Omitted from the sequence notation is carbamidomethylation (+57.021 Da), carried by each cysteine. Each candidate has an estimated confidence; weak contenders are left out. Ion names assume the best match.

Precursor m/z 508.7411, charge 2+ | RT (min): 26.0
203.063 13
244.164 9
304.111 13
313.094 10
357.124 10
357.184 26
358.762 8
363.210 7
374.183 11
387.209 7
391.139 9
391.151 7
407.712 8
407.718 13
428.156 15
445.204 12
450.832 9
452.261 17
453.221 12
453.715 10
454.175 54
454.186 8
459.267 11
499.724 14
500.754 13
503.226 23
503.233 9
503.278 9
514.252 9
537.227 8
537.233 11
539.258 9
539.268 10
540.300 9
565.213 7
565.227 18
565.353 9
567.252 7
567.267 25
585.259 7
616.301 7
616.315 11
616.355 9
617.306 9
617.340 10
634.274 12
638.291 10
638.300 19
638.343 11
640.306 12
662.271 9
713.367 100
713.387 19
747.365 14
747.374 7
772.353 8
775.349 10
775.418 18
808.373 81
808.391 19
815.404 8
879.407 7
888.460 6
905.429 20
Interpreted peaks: 203.06 [b2]; 304.11 [b3]; 357.18 [y5 2+]; 407.71 [y6 2+]; 499.72 [p-H2O 2+]; 503.23 [y3]; 514.25 [b5]; 616.32 [y4]; 713.37 [y5]
Top hit: SDTPLIY(+79.97)K
How sure: high
Mods: phosphorylation on Y7
Chemical formula: C43H70N9O17P
Calculated mass: 1015.4627 Da
Mass error: +4.8 ppm
Matched intensity: 23%
Backbone bonds with an ion: 4 of 7
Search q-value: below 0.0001
Precursor neutral mass: 1015.468 Da

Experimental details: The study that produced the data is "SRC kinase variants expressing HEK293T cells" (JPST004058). Sample: Homo sapiens. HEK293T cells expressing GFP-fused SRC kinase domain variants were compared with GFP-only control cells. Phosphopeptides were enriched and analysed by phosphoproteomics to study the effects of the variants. Experimental condition: strain: HEK293T; material: cell lysate; extract: TiO2 phosphopeptide enrichment. Protease for the digest: trypsin.